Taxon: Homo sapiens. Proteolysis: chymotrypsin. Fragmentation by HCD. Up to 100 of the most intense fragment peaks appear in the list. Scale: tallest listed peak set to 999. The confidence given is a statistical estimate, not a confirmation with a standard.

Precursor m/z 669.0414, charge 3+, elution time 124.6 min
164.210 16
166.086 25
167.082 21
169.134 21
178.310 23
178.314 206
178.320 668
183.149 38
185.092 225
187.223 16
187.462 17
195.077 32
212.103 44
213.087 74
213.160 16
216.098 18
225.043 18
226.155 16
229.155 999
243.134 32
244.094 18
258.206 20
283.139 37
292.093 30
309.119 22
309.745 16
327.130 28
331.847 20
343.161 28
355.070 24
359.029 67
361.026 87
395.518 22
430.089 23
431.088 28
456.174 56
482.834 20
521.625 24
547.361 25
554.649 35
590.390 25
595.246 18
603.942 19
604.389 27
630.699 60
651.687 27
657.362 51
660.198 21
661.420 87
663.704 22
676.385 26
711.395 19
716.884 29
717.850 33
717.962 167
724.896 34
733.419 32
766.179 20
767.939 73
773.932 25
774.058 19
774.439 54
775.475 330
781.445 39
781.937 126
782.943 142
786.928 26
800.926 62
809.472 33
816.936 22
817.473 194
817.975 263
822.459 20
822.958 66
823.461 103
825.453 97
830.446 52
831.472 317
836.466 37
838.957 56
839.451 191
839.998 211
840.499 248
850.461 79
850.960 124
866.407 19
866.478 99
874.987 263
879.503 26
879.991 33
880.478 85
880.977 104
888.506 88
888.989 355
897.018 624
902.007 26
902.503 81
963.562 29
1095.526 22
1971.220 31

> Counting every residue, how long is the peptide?
Peptide length = 17 residues.

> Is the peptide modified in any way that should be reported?
The answer is no.

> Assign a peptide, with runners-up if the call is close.
* DPNEDIVERNIRIIVPL, 99%

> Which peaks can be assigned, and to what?
y2+ at 229.155; y15++ at 897.018; b15++ at 888.989; y13++ at 775.475; y14++ isotope at 840.499; a2+ at 185.092; y14++ at 839.998; b14++ at 839.451; y12++ at 717.962; b15-NH3++ isotope at 880.977; y15-NH3++ at 888.506; y11++ at 661.420; b15-NH3++ at 880.478; b2+ at 213.087; y16+++ at 630.699; b4+ at 456.174; b14-H2O++ at 830.446; int(PN) at 212.103; b12-NH3++ at 717.850; b2-H2O+ at 195.077; b3+ at 327.130; y9++ at 547.361; b3-H2O+ at 309.119; int(NE-CO) at 216.098; int(NE) at 244.094; int(IV) at 213.160